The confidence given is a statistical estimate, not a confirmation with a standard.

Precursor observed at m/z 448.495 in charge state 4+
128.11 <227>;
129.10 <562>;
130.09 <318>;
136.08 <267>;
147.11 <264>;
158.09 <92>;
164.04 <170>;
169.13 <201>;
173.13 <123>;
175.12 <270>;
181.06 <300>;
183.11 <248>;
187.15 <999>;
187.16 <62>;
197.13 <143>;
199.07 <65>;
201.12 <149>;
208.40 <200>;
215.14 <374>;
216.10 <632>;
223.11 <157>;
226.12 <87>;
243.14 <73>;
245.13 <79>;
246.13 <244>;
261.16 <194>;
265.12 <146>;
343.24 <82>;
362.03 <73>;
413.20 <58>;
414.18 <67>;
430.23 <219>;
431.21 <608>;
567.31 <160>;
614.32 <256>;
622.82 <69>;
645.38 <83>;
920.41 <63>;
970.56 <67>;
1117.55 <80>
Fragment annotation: -
Proposed peptide: no reliable match
Measured neutral mass: 1789.951 Da

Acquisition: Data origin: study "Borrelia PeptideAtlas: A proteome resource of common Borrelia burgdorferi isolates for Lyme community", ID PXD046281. Derived from Borreliella burgdorferi. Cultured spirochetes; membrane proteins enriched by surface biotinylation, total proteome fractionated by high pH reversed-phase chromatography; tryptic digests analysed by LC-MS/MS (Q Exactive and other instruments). Experimental condition: strain: B31; time: stationary phase; method: Q Exactive.